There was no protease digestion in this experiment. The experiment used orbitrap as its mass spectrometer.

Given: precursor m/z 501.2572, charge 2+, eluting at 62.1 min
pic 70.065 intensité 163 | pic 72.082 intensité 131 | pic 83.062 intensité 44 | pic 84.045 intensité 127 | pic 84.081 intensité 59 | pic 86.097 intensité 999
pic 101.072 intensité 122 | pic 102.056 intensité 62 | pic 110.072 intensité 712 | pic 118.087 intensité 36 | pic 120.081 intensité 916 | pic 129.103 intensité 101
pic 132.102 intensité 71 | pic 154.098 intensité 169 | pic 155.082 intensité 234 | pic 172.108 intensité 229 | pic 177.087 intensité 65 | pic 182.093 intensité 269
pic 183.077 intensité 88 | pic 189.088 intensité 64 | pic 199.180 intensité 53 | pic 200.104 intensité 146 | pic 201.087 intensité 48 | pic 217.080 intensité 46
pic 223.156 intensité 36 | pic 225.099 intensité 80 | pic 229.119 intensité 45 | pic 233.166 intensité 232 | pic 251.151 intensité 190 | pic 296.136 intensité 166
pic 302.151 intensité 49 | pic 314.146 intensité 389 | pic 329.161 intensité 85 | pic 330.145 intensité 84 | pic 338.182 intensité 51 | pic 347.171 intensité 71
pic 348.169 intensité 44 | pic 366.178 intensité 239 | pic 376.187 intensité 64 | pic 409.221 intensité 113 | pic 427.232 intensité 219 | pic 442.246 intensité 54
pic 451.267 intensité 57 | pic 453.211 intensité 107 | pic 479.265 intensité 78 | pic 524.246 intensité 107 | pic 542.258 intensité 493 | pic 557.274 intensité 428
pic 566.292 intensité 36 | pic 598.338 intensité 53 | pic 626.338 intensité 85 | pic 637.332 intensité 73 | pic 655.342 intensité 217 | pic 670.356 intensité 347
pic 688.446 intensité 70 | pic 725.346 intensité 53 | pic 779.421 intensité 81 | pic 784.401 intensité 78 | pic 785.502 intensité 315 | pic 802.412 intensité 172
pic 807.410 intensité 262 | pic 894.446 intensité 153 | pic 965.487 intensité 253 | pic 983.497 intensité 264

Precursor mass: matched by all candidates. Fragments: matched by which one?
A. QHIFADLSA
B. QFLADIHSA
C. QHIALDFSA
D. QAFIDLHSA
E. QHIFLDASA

QAFIDLHSA, listed as D. Count of matched b and y ions: 1 for A, 4 for B, 1 for C, 8 for D and 1 for E.

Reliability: secure, 99%
Ions assigned: y2 (177.087), y3 (314.146), y4 (427.232), y5 (542.258), y6 (655.342), y7 (802.412), b2 (200.104), b3 (347.171), y3-18 (296.136), y4-18 (409.221), y5-18 (524.246), y6-18 (637.332), y7-18 (784.401), b2-18 (182.093), b2-17 (183.077), b3-18 (329.161), b3-17 (330.145), b4-18 (442.246), b5-18 (557.274), b6-18 (670.356), b7-18 (807.410), b8-18 (894.446), a1 (101.072), a2 (172.108), internal-LH-28 (223.156), internal-HS (225.099), internal-ID (229.119), internal-LH (251.151), internal-LHS (338.182), internal-DLH (366.178), internal-FID (376.187), internal-DLHS (453.211), internal-IDLH (479.265), imm(Q-17) (84.045), imm(L/I) (86.097), imm(H) (110.072), imm(F) (120.081)